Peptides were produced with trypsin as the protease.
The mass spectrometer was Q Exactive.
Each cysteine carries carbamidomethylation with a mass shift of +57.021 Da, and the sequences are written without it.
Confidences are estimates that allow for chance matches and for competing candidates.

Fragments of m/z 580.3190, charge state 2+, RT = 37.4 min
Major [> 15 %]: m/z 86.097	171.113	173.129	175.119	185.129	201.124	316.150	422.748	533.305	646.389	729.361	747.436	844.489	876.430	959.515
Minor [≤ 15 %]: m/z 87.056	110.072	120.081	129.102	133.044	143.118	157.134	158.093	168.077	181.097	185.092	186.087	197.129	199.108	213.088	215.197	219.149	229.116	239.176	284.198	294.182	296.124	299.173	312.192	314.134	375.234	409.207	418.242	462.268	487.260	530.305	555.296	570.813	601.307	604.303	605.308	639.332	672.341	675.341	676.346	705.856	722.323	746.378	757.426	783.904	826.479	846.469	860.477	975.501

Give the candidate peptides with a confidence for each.
SLDPTLASTVR, 0.99

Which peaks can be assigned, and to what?
173.129 is a2; 844.489 is y8; 201.124 is b2; 533.305 is y5; 646.389 is y6; 422.748 is y8++; 86.097 is imm L/I; 959.515 is y9; 747.436 is y7; 185.129 is LA internal; 316.150 is b3; 175.119 is y1; 171.113 is PT-CO internal; 462.268 is y4; 199.108 is PT internal; 181.097 is PT-H2O internal; 157.134 is LA-CO internal; 296.124 is DPT-H2O internal; 314.134 is DPT internal; 185.092 is DP-CO internal; 826.479 is y8-H2O; 229.116 is LD internal; 294.182 is PTL-H2O internal; 213.088 is DP internal; 158.093 is y1-NH3; 375.234 is y3; 312.192 is PTL internal

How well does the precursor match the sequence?
Calculation gives m/z 580.3195, hence an error of -0.9 ppm.

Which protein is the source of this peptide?
Lipoprotein (FRAAL1402, Q0RQW2), residues 256 to 266.

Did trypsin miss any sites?
None.

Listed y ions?
y1, y3, y4, y5, y6, y7, y8 and y9.